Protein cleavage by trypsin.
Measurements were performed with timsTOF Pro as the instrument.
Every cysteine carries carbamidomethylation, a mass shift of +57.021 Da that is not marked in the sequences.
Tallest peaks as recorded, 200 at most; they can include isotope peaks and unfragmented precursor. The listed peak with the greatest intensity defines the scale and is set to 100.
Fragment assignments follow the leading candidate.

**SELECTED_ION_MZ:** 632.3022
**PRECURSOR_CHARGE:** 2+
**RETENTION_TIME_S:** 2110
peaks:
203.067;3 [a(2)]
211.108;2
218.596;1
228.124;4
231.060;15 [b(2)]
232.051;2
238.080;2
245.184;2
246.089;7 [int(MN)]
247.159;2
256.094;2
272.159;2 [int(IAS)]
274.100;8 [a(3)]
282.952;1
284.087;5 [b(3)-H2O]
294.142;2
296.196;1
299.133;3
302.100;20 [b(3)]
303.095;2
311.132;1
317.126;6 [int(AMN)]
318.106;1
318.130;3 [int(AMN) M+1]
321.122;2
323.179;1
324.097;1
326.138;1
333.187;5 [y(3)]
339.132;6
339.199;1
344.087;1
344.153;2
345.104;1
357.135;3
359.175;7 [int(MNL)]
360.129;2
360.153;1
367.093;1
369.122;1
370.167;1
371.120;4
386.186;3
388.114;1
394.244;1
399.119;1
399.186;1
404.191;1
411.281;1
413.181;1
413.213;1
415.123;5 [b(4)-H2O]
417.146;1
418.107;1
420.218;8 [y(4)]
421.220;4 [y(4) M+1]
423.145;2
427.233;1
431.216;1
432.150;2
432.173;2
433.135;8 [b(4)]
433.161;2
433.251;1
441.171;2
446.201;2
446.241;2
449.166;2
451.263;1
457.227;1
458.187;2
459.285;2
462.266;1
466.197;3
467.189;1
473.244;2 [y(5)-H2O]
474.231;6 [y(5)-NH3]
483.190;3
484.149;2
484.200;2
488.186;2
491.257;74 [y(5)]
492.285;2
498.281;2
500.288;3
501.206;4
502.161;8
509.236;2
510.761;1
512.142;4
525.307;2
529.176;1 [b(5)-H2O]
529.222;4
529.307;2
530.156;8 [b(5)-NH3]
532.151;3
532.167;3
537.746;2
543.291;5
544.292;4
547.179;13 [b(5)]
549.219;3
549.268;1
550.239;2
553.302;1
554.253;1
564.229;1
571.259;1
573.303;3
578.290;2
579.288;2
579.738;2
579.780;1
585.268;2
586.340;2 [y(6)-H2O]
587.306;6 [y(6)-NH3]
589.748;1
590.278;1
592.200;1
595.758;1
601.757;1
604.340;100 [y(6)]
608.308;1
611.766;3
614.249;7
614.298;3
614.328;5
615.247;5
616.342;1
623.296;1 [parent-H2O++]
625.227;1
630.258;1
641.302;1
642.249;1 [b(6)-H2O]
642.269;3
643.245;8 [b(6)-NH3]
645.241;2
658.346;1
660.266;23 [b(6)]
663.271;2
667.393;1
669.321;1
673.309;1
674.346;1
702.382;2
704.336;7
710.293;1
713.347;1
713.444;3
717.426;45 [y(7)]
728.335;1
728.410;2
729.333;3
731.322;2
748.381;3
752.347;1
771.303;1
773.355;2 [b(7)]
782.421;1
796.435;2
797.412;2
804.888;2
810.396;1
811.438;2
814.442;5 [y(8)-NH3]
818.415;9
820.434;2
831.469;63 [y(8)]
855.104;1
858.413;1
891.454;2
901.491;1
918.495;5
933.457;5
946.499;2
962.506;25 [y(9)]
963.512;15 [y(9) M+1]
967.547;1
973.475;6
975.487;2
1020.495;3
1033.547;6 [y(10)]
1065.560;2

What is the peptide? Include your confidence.
DDAMNLIASSAR (confidence 0.99)